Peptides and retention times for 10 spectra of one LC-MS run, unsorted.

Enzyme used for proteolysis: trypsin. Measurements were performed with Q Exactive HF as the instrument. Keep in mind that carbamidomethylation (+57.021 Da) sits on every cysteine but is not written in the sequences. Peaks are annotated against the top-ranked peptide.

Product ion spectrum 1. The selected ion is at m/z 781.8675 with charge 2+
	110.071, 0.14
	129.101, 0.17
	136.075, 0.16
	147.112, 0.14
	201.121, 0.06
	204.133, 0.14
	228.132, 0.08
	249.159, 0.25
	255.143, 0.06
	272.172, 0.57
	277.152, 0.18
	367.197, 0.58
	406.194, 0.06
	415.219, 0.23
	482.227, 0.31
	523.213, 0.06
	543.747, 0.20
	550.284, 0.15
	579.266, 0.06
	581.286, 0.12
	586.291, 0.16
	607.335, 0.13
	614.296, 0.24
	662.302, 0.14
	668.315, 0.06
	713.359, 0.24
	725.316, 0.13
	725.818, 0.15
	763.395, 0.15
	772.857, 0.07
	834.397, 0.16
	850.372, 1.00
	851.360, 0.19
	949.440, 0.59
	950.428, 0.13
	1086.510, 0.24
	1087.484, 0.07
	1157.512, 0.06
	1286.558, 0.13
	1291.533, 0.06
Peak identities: {"y8": 850.372, "y9": 949.440, "y2": 272.172, "a2": 249.159, "y10": 1086.510, "b6": 713.359, "b5": 614.296, "y10 2+": 543.747, "b2": 277.152, "a5": 586.291, "imm. Y": 136.075, "y13 2+ M+1": 725.818, "y6": 662.302, "imm. H": 110.071, "y13 2+": 725.316, "y12": 1286.558, "prec-H2O 2+": 772.857, "b3": 406.194, "y11": 1157.512, "y11 2+": 579.266, "b12": 1291.533, "y2-NH3": 255.143}
Candidate: IYEAHVGMSSSEPR
Confidence in the match: 99%
RT (min): 24.2

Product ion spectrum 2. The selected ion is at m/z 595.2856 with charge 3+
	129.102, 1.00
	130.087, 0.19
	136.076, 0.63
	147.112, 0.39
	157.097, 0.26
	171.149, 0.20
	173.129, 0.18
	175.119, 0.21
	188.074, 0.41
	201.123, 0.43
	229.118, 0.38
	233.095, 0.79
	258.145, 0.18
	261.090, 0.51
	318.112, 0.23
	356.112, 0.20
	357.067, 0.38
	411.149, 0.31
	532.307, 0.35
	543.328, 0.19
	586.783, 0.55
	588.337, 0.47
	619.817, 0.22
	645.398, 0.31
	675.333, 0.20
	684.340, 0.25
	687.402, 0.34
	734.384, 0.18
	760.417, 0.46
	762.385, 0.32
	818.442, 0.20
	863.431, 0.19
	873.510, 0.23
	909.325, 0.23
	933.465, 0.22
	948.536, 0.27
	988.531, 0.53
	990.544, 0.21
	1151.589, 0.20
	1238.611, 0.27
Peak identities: {"y1-H2O": 129.102, "a2": 233.095, "imm. Y": 136.076, "y8": 988.531, "b2": 261.090, "y6": 760.417, "internal VE-CO": 201.123, "y1": 147.112, "internal VE": 229.118, "y4": 532.307, "y13 2+": 762.385, "y5": 645.398, "y10": 1238.611, "internal GV": 157.097, "y11 2+": 684.340, "b3": 318.112, "y7": 873.510, "y10 2+": 619.817, "y11-H2O 2+": 675.333, "y9": 1151.589, "y1-NH3": 130.087, "y2-NH3": 258.145}
Candidate: MEGVESYDIDIKEQK
Confidence in the match: 99%
Probable second peptide in the scan: QEDMVDVNLK, charge 2, m/z 595.79; its peaks: y5 588.337, y6 687.402, y7 818.442, y8 933.465
RT (min): 38.1

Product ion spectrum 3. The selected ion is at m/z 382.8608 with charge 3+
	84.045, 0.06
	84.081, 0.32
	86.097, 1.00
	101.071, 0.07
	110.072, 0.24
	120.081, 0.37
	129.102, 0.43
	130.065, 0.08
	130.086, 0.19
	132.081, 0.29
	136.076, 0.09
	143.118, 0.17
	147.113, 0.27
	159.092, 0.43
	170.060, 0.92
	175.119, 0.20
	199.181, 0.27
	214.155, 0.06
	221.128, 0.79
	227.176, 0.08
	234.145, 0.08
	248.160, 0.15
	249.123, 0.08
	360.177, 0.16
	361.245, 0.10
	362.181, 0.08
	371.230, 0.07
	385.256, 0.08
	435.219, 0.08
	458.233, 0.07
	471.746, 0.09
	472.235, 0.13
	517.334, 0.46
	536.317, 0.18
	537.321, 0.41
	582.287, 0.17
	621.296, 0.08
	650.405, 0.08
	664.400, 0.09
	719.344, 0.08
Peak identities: {"imm. L/I": 86.097, "imm. W": 159.092, "y1-H2O": 129.102, "imm. F": 120.081, "imm. K-NH3": 84.081, "y1": 147.113, "imm. H": 110.072, "y1-NH3": 130.086, "y5": 582.287, "y6 2+": 360.177, "y8-NH3 2+": 472.235, "y8-H2O 2+": 471.746, "y4": 435.219, "y2": 234.145, "y6": 719.344, "imm. Q": 101.071, "imm. Q-NH3": 84.045}
Candidate: WQLHFNSSK
Confidence in the match: 99%
RT (min): 33.2

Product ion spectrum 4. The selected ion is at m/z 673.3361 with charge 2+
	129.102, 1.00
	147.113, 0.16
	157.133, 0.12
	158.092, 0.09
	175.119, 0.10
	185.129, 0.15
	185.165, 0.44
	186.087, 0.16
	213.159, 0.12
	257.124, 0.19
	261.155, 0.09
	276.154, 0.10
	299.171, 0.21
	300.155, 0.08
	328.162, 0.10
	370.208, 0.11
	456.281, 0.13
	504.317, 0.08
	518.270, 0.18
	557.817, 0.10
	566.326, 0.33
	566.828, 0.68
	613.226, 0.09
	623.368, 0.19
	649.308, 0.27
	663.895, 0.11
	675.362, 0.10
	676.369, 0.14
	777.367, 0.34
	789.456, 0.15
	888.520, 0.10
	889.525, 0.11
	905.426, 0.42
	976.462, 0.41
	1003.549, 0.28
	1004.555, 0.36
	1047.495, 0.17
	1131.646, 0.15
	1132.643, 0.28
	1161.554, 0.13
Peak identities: {"y8": 905.426, "y9": 976.462, "y7": 777.367, "y6": 649.308, "b3": 299.171, "internal ANA": 257.124, "y10": 1047.495, "b2": 185.129, "a2": 157.133, "b4": 370.208, "y1": 175.119, "internal AQQ": 328.162, "y1-NH3": 158.092}
Candidate: IANAAQQM(ox)ANAAR
Confidence in the match: 99%
RT (min): 23.0

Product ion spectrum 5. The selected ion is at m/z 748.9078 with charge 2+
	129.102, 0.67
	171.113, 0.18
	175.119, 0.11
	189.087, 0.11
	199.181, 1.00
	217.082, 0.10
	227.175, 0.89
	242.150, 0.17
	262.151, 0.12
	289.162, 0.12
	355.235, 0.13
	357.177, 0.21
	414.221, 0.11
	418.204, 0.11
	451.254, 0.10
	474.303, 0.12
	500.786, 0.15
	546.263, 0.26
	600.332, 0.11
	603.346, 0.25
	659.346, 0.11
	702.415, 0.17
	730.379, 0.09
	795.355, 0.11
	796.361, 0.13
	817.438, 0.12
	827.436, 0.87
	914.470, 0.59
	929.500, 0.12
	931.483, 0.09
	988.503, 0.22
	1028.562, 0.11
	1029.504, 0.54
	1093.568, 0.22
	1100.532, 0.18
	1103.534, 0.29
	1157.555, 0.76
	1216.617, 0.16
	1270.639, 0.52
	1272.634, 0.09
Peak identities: {"a2": 199.181, "b2": 227.175, "y7": 827.436, "y11": 1157.555, "y8": 914.470, "y9": 1029.504, "y12": 1270.639, "y4": 546.263, "internal LGAD": 357.177, "internal LG": 171.113, "y10": 1100.532, "internal IQ": 242.150, "internal ILGA": 355.235, "y2": 289.162, "y3": 418.204, "y5": 659.346, "y1": 175.119, "y7 2+": 414.221, "y6": 730.379}
Candidate: LILGADSPAIQENR
Confidence in the match: 99%
RT (min): 43.0

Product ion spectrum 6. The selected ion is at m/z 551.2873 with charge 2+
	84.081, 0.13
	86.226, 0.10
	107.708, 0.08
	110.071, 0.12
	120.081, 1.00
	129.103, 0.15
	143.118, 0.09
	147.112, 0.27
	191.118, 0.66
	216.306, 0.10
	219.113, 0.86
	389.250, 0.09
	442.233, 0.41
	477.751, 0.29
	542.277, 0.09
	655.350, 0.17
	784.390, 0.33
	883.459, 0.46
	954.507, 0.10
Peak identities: {"imm. F": 120.081, "b2": 219.113, "a2": 191.118, "y7": 883.459, "y7 2+": 442.233, "y6": 784.390, "y8 2+": 477.751, "y1": 147.112, "y5": 655.350, "y1-H2O": 129.103, "imm. K-NH3": 84.081, "imm. H": 110.071, "prec-H2O 2+": 542.277, "y3": 389.250}
Candidate: FAVEEHNKK
Confidence in the match: 99%
RT (min): 7.8

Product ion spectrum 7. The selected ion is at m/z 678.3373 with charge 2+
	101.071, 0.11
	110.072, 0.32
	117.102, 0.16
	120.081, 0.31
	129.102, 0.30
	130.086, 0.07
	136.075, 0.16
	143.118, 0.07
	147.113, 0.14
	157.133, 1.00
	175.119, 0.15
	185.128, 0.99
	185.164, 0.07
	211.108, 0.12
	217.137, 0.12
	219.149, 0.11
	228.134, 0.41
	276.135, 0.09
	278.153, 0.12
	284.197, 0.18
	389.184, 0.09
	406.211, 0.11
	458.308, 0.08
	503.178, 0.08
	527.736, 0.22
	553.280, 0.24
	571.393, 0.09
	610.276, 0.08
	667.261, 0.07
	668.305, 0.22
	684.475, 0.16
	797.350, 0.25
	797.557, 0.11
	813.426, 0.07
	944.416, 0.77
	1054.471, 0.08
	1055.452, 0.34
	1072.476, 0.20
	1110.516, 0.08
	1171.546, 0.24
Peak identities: {"a2": 157.133, "b2": 185.128, "y7": 944.416, "internal VQ": 228.134, "y8-NH3": 1055.452, "imm. F": 120.081, "y1-H2O": 129.102, "y6": 797.350, "y4": 553.280, "y9": 1171.546, "y5": 668.305, "y8-H2O 2+": 527.736, "y8": 1072.476, "b3": 284.197, "y1": 147.113, "y2": 278.153, "imm. Q": 101.071, "y3": 406.211, "y3-NH3": 389.184, "internal QF": 276.135, "y8-H2O": 1054.471, "y1-NH3": 130.086}
Candidate: AIVQFEDFQMK
Confidence in the match: 99%
RT (min): 55.1

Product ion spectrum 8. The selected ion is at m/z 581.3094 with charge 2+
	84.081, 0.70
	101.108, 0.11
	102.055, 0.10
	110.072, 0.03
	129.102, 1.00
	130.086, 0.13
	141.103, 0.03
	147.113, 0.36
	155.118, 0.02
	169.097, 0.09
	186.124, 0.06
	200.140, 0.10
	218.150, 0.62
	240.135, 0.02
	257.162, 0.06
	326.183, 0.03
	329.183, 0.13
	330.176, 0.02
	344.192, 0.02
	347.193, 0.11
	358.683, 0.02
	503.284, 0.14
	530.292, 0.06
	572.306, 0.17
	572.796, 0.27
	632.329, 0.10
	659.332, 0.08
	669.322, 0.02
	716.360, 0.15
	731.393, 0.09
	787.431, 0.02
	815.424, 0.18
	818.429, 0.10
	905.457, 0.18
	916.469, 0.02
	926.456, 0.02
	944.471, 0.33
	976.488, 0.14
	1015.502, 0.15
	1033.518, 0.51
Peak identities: {"y1-H2O": 129.102, "imm. K-NH3": 84.081, "y2": 218.150, "y11": 1033.518, "y1": 147.113, "b10": 944.471, "prec-NH3 2+": 572.796, "b9": 815.424, "y9": 905.457, "prec-H2O 2+": 572.306, "b11": 1015.502, "b8": 716.360, "y10": 976.488, "y5": 503.284, "y3-H2O": 329.183, "y1-NH3": 130.086, "y3": 347.193, "a1": 101.108, "imm. E": 102.055, "y8": 818.429, "y6": 632.329, "y2-H2O": 200.140, "b2-NH3": 169.097, "y7": 731.393, "b7": 659.332, "b6": 530.292, "b3": 257.162, "b2": 186.124, "b4-H2O": 326.183, "b10-H2O": 926.456, "b3-NH3": 240.135, "b8 2+": 358.683, "a9": 787.431, "a10": 916.469, "b4": 344.192, "b7 2+": 330.176}
Candidate: KGASSVEGVEAK
Confidence in the match: 99%
RT (min): 10.4

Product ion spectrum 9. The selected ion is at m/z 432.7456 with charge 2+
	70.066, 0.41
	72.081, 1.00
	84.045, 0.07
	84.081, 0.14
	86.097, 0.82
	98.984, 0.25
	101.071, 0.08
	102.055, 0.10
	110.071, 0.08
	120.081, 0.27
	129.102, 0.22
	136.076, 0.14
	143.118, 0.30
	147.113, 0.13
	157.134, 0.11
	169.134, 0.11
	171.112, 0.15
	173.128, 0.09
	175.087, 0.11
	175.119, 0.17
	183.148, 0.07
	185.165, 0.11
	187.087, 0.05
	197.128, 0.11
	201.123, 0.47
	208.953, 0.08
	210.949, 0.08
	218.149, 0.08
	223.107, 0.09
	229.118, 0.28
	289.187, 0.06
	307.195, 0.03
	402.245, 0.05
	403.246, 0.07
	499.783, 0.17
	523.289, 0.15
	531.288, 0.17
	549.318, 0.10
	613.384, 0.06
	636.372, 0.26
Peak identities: {"imm. V": 72.081, "imm. L/I": 86.097, "a2": 201.123, "b2": 229.118, "imm. F": 120.081, "y6": 636.372, "y1-H2O": 129.102, "y5": 523.289, "imm. K-NH3": 84.081, "y1": 147.113, "imm. E": 102.055, "y2": 218.149, "imm. E-H2O": 84.045, "y3": 289.187}
Candidate: VEISFAAK
Confidence in the match: 98%
RT (min): 36.2

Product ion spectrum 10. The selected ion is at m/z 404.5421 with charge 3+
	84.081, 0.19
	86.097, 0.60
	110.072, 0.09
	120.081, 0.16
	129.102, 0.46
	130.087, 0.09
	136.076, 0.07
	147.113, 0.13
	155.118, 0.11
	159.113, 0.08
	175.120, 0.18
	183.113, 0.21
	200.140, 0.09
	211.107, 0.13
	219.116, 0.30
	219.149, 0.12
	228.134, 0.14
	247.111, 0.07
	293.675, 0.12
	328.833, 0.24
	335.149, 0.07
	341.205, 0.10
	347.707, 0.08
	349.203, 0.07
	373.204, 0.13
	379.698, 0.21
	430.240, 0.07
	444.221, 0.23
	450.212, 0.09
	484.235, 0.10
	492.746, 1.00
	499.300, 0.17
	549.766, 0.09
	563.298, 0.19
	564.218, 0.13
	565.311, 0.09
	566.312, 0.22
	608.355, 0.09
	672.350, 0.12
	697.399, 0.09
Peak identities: {"y9 2+": 492.746, "imm. L/I": 86.097, "y9 3+": 328.833, "y8 2+": 444.221, "y7 2+": 379.698, "y1": 175.120, "b2": 228.134, "b2-NH3": 211.107, "y5 2+": 293.675, "y9-NH3 2+": 484.235, "y10 2+": 549.766, "a2": 200.140, "y4": 430.240}
Candidate: LNPEGDRPSAR
Confidence in the match: 99%
RT (min): 12.1